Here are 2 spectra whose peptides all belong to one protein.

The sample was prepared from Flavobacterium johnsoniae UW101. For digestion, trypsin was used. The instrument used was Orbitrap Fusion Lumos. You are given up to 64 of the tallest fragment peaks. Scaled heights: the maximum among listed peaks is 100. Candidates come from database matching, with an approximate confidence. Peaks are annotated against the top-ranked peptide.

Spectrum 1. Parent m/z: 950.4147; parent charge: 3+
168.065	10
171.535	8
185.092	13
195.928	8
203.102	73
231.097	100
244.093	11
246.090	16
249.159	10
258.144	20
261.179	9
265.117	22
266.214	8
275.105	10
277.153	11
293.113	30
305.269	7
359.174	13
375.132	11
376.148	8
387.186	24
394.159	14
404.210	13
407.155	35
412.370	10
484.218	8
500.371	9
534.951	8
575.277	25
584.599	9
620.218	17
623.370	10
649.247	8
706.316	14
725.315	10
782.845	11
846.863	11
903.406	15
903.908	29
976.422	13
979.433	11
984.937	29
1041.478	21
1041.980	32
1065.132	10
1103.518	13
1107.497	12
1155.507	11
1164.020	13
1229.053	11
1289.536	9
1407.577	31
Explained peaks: 231.097 b2, 203.102 a2, 407.155 internal YEN, 1041.980 y17^2 13C, 1407.577 y12, 293.113 internal EY, 903.908 y15^2 13C, 984.937 y16^2, 575.277 y5, 387.186 y3-NH3, 265.117 internal EY-CO, 1041.478 y17^2, 258.144 y2-H2O, 620.218 b5-NH3, 246.090 internal NM, 903.406 y15^2, 706.316 y6, 394.159 b3, 359.174 internal NML, 976.422 y16-NH3^2, 404.210 y3, 1164.020 y19^2, 244.093 internal EN, 979.433 y8, 846.863 y14^2, 277.153 internal LY, 1155.507 y19-NH3^2, 375.132 internal ENM, 249.159 internal LY-CO, 376.148 b3-H2O
Possible peptides:
* TEYENMLYLERPGC(+57.02)NLC(+57.02)MGNQEK	0.99

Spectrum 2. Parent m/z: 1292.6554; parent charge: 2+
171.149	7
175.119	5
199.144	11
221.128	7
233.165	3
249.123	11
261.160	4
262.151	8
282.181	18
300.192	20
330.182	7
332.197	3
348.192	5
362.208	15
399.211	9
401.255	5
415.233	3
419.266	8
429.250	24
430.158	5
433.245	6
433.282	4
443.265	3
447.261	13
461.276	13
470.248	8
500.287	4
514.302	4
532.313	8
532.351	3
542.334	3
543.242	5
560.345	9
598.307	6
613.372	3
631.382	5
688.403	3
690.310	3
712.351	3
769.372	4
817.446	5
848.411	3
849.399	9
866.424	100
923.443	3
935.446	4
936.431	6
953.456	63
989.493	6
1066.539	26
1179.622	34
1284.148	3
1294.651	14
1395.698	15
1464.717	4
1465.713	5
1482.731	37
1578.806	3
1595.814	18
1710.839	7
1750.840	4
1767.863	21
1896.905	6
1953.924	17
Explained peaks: 866.424 y8, 953.456 y9, 1482.731 y14, 1179.622 y11, 1066.539 y10, 429.250 b4-H2O, 1767.863 y17, 300.192 b3, 1595.814 y15, 282.181 b3-H2O, 1953.924 y19, 1395.698 y13, 362.208 internal TFI, 1294.651 y12, 461.276 internal VTFI, 447.261 b4, 249.123 internal TF, 199.144 b2, 399.211 y3, 560.345 b5, 849.399 y8-NH3, 262.151 y2, 470.248 y4, 419.266 a4, 221.128 internal TF-CO, 330.182 internal VTF-H2O, 1710.839 y16, 171.149 a2, 598.307 y5, 936.431 y9-NH3, 989.493 b10, 433.245 internal TFIA, 1896.905 y18, 348.192 internal VTF, 175.119 y1, 817.446 b8, 631.382 b6, 1465.713 y14-NH3, 769.372 y7, 1750.840 y17-NH3, 935.446 y9-H2O, 1464.717 y14-H2O, 261.160 internal FI, 532.351 a5, 332.197 internal FIA, 613.372 b6-H2O, 233.165 internal FI-CO, 712.351 y6, 542.334 b5-H2O, 688.403 b7, 1284.148 precursor-NH3^2, 848.411 y8-H2O
Possible peptides:
* VVTFIAGEGDISTDLLSPGNQAHSR	0.99

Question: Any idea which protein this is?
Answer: Aconitase (Fjoh_1951, A5FII7).

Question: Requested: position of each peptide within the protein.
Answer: VVTFIAGEGDISTDLLSPGNQAHSR (174-198), TEYENMLYLERPGCNLCMGNQEK (827-849).

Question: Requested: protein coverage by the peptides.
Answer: covered=48; length=923 residues; coverage=5%